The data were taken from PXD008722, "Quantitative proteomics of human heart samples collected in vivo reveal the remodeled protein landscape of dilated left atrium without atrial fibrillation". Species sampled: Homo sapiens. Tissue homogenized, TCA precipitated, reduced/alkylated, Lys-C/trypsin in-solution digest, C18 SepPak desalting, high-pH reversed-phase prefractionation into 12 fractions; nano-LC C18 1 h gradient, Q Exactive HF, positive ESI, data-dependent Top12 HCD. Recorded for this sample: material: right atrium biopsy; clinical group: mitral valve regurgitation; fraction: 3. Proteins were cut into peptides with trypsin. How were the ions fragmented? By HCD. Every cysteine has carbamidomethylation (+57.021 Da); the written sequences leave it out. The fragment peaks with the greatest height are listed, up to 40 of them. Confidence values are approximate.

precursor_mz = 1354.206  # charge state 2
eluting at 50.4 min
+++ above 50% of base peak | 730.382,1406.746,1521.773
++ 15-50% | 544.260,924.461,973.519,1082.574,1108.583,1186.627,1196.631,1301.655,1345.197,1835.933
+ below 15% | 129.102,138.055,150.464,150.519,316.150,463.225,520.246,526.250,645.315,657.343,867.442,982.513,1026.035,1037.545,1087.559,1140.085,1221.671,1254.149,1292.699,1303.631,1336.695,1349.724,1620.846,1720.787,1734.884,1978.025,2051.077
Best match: SLDLDISKTNVN(deam)GGAIALGHPLGGSGSR (confidence 99%)
Formula: C114H191N35O41
Theoretical neutral mass: 2706.3937 Da
Explained intensity: 91%
Organism: Homo sapiens
Observed mass: 2706.397 Da
Residues the ladder does not order: S1-L2, P21-L22, G24-R28
Fragment ions: b3+ = 316.15, y5+ = 463.23, y6+ = 520.25, b5-H2O+ = 526.25, b5+ = 544.26, b6+ = 657.34, y8+ = 730.38, y9+ = 867.44, y10+ = 924.46, b9+ = 973.52, y21++ = 982.51, y22++ = 1026.04, y11+ = 1037.55, y23++ = 1082.57, b10+ = 1087.56, y12+ = 1108.58, y24++ = 1140.09, b11+ = 1186.63, y25++ = 1196.63, y13+ = 1221.67, y26++ = 1254.15, y14+ = 1292.70, b12+ = 1301.66, p-H2O++ = 1345.20, y15+ = 1349.72, y16+ = 1406.75, y17+ = 1521.77, y18+ = 1620.85, y19+ = 1734.88, y20+ = 1835.93, b20+ = 1978.03